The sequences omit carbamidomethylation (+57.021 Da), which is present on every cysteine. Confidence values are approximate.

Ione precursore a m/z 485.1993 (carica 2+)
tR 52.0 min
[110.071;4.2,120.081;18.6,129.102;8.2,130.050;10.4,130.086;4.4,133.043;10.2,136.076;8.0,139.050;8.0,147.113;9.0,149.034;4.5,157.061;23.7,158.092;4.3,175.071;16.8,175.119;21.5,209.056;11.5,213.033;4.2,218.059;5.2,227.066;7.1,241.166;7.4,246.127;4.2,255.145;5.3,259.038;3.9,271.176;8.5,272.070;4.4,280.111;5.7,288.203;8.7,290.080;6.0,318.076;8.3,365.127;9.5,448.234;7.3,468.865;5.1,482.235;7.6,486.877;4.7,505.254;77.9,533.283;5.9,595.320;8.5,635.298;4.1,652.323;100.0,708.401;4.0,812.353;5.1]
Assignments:
175.119 → y1 +R
288.203 → y2 +L
448.234 → y3 +C
505.254 → y4 +G
652.323 → y5 +F
812.353 → y6 +C
318.076 → b2 +[+42.0106]-DC
158.092 → y1-NH3
271.176 → y2-NH3
635.298 → y5-NH3
130.050 → a1
290.080 → a2
218.059 → internal GC
365.127 → internal CFG
120.081 → F immonium
133.043 → C(cam) immonium
Assignment: [+42.0106]-DCFGCLR
Est. probability: 99%
Other contenders: n/a
Modified residues: acetylation on the N-terminus; Molecular formula: C39H60N12O13S2; Mass error: -0.4 ppm; Bonds covered: 6 of 6; Source protein: Barrier-to-autointegration factor (BANF1, O75531); Species: Homo sapiens; Precursor neutral mass: 968.384 Da; Residues the ladder does not order: none

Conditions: Organism: Homo sapiens. Sample details: clinical group: histologically normal; time: adult; material: prostate; extract: SDS-PAGE gel protein fractionation; method: gel fractionation, LTQ Orbitrap Elite; fraction: 22. Protease: trypsin. Ion dissociation was performed by HCD.